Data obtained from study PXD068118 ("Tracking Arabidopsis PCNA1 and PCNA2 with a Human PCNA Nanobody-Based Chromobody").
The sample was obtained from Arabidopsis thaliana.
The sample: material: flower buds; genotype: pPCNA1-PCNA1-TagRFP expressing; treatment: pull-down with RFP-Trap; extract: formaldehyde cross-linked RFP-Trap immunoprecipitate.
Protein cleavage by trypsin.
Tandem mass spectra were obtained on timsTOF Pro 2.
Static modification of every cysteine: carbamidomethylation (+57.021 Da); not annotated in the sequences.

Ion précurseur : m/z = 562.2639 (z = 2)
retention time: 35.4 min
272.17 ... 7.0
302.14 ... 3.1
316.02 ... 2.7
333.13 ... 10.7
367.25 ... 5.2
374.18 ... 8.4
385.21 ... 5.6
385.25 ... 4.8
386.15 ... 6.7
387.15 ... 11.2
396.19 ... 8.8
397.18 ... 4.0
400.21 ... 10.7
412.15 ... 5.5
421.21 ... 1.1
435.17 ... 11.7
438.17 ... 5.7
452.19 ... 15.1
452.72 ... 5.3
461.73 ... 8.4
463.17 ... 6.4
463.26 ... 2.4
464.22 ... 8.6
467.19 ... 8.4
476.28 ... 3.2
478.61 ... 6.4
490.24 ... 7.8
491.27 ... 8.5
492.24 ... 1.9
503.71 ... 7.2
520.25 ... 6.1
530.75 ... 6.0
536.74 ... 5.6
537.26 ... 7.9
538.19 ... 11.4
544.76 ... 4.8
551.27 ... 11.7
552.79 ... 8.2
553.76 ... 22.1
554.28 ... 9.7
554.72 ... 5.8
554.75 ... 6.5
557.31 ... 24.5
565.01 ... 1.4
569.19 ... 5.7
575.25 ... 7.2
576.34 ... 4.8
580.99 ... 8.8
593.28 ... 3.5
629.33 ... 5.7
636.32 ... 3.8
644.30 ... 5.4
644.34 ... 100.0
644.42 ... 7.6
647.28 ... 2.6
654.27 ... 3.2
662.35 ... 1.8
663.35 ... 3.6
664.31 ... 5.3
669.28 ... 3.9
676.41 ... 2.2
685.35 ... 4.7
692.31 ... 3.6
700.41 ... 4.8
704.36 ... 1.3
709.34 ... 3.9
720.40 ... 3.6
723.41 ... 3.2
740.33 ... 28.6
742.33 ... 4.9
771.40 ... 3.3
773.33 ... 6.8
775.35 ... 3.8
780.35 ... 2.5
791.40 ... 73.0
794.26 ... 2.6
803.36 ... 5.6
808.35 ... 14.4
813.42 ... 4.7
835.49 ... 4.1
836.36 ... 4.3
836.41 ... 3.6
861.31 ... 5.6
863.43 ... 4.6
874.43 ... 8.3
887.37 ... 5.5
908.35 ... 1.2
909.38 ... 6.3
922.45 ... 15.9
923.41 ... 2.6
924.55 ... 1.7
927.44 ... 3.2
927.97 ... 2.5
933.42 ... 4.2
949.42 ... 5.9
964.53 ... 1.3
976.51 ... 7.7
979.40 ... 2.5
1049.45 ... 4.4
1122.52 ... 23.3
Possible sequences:
#1 SNMFSGDIPR, probability 99%
Molecular formula: C47H74N14O16S
Explained intensity: 33%
Cleavages seen: 7 of 9
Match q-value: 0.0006
Order not fixed by the main ion series: S1-N2, G6-D7
Labelled peaks:
y2 272.17
y3 385.25
y5 557.31
y6 644.34
y7 791.40
y8 922.45
y8++ 461.73
b3 333.13
b9 949.42
y3-H2O 367.25
y8-H2O++ 452.72
b4-NH3 463.17